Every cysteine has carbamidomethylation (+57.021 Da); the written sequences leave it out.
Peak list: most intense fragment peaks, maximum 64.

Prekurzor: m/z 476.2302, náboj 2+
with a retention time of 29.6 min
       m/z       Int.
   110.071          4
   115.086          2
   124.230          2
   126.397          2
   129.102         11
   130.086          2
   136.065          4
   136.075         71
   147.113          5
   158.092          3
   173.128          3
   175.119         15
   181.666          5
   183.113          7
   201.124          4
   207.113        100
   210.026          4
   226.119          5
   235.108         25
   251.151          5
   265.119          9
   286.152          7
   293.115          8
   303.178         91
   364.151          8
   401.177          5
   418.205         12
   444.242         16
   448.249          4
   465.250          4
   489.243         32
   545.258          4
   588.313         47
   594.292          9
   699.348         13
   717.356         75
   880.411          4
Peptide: AYEVADQR
Confidence: 0.99
Modified residues: none
Molecular formula: C40H62N12O15
Calculated mass: 950.4458 Da
Precursor error: +0.1 ppm
Share of listed intensity explained: 84%
Cleavages seen: 7 of 7
Protein: Bifunctional (p)ppGpp synthase/hydrolase RelA (relA, P9WHG9)
Location: 34-41
Order taken from the database: none
Assigned peaks:
m/z 207.11: a2
m/z 303.18: y2
m/z 717.36: y6
m/z 136.08: Imm-Y
m/z 588.31: y5
m/z 489.24: y4
m/z 235.11: b2
m/z 175.12: y1
m/z 699.35: y6-18
m/z 418.21: y3
m/z 265.12: internal YE-28
m/z 293.12: internal YE
m/z 364.15: b3
m/z 286.15: y2-17
m/z 401.18: y3-17
m/z 880.41: y7
m/z 158.09: y1-17

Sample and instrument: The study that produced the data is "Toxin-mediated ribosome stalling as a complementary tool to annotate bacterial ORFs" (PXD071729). The sample originates from Mycobacterium tuberculosis H37Rv. Protease for the digest: trypsin. Mass spectrometer used: Orbitrap Eclipse.